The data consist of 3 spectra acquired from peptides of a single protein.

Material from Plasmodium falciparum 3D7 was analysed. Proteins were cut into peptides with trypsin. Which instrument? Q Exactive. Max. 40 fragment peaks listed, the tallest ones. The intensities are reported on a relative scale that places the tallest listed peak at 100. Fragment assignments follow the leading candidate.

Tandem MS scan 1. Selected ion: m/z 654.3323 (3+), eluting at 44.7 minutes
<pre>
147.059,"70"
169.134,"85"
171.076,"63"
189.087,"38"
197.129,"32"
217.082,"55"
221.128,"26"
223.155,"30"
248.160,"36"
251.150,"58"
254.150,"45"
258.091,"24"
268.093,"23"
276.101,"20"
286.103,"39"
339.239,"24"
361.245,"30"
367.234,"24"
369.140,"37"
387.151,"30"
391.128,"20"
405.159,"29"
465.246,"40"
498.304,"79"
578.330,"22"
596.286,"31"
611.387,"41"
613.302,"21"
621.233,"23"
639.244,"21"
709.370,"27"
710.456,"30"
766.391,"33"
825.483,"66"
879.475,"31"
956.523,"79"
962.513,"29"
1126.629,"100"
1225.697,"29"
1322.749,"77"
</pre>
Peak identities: 248.160 is y2 +TK; 361.245 is y3 +I; 498.304 is y4 +H; 611.387 is y5 +I; 710.456 is y6 +V; 825.483 is y7 +D; 956.523 is y8 +M; 1126.629 is y10 +GL; 1225.697 is y11 +V; 1322.749 is y12 +P; 217.082 is b2 +TD; 391.128 is b3 +C(pam); 639.244 is b5 +TF; 621.233 is b5-H2O; 189.087 is a2; 169.134 is int(PV-CO); 197.129 is int(PV); 223.155 is int(IH-CO); 251.150 is int(IH); 254.150 is int(PVG); 258.091 is int(C(pam)T-H2O); 276.101 is int(C(pam)T); 367.234 is int(PVGL); 465.246 is int(DVIH); 613.302 is int(PVGLMD)
Call: TDC(pam)TFPVGLMDVIHITK
Confidence in the match: strong

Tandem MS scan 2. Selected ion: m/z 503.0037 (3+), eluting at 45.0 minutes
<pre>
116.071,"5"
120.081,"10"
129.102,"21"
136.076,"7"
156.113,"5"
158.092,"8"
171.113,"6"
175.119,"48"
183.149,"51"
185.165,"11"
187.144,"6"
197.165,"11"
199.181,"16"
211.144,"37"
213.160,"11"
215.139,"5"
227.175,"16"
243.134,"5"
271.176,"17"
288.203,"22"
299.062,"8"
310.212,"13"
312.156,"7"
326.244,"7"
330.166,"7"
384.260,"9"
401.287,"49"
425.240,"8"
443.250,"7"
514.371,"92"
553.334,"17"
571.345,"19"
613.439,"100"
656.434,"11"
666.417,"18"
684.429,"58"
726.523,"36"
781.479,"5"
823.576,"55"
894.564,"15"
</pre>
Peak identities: 175.119 is y1 +R; 288.203 is y2 +L; 401.287 is y3 +L; 514.371 is y4 +I; 613.439 is y5 +V; 726.523 is y6 +L; 823.576 is y7 +P; 571.345 is b5; 684.429 is b6 +I; 781.479 is b7 +P; 894.564 is b8 +L; 158.092 is y1-NH3; 271.176 is y2-NH3; 384.260 is y3-NH3; 553.334 is b5-H2O; 666.417 is b6-H2O; 656.434 is a6; 183.149 is int(IP-CO); 185.165 is int(LV-CO); 199.181 is int(LL-CO); 211.144 is int(IP); 213.160 is int(LV); 215.139 is int(LE-CO); 227.175 is int(LL); 243.134 is int(LE); 310.212 is int(PLV); 312.156 is int(LES-H2O); 326.244 is int(LVI); 330.166 is int(LES); 443.250 is int(LLES)
Call: KLLESIPLVILLR
Confidence in the match: very strong

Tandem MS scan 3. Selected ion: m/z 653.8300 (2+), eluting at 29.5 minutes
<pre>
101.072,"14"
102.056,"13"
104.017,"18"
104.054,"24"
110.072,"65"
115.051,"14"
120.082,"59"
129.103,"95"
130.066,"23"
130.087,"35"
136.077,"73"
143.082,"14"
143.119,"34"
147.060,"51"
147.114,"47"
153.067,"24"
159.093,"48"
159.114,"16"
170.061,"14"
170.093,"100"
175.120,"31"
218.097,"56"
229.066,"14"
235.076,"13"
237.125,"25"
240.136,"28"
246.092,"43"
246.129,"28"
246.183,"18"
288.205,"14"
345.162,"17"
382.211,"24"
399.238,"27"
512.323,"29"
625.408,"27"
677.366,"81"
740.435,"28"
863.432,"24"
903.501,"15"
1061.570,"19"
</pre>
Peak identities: 147.114 is y1 +K; 246.183 is y2 +V; 399.238 is y3 +H(ox); 512.323 is y4 +I; 625.408 is y5 +I; 740.435 is y6 +D; 903.501 is y7 +Y; 1061.570 is y9 +GT; 246.092 is b2 +NM; 129.103 is y1-H2O; 130.087 is y1-NH3; 382.211 is y3-NH3; 229.066 is b2-NH3; 218.097 is a2; 104.054 is immonium M; 110.072 is immonium H; 136.077 is immonium Y
Call: NMGTYDIIH(ox)VK
Confidence in the match: strong

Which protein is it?
40S ribosomal protein S4 (PF3D7_1105400, Q8IIU8).

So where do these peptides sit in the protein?
KLLESIPLVILLR (37-49), TDCTFPVGLMDVIHITK (78-94), NMGTYDIIHVK (201-211).

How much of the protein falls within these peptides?
16% coverage, from 41 of 261 residues.